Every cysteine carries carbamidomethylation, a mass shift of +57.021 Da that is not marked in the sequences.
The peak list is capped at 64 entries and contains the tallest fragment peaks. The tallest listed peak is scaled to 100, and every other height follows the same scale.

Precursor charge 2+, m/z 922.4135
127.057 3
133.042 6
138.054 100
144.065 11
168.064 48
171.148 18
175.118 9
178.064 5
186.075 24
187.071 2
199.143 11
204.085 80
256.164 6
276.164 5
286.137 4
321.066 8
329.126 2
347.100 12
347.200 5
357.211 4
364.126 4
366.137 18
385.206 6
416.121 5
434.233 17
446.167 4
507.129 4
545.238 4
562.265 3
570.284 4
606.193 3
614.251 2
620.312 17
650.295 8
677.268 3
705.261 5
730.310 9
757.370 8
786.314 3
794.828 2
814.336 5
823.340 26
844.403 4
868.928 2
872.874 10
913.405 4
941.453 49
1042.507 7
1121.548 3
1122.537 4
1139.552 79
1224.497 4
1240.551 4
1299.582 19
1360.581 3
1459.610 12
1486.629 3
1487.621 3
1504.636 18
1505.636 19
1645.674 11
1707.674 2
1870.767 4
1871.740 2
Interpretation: VVGECCPTPSHWSATR
ID confidence: 99%
Calculated mass: 1842.8141 Da | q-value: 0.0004 | Protein match: Multifunctional protein CAD (CAD, P27708) | Position in protein: 87-102 | Precursor neutral mass: 1842.812 Da | Termini: one end was not made by the enzyme | Order taken from the database: none
Explained peaks:
m/z 175.118: y1
m/z 276.164: y2
m/z 347.200: y3
m/z 434.233: y4
m/z 620.312: y5
m/z 757.370: y6
m/z 844.403: y7
m/z 941.453: y8
m/z 1042.507: y9
m/z 1139.552: y10
m/z 570.284: y10++
m/z 1299.582: y11
m/z 650.295: y11++
m/z 1459.610: y12
m/z 730.310: y12++
m/z 794.828: y13++
m/z 1645.674: y14
m/z 823.340: y14++
m/z 872.874: y15++
m/z 199.143: b2
m/z 256.164: b3
m/z 385.206: b4
m/z 545.238: b5
m/z 705.261: b6
m/z 1224.497: b11
m/z 1121.548: y10-H2O
m/z 786.314: y13-NH3++
m/z 814.336: y14-H2O++
m/z 171.148: a2
m/z 357.211: a4
m/z 677.268: a6
m/z 913.405: prec-H2O++
m/z 187.071: int GE
m/z 286.137: int VGE
m/z 321.066: int CC
m/z 347.100: int GEC
m/z 446.167: int VGEC
m/z 507.129: int GECC
m/z 133.042: imm C(cam)

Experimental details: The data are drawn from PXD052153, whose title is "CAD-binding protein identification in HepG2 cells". Material from Homo sapiens was analysed. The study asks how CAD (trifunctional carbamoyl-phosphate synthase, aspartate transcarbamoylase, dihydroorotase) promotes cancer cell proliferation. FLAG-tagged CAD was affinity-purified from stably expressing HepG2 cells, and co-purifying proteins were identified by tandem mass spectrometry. Anti-FLAG M2 agarose pull-down of FLAG-CAD from HepG2 cells, washed in ammonium bicarbonate, on-bead DTT/IAA reduction-alkylation and trypsin digestion, C18 cleanup; LC-MS/MS on Q Exactive. Proteins were subjected to digestion with trypsin. Acquired on Q Exactive with HCD.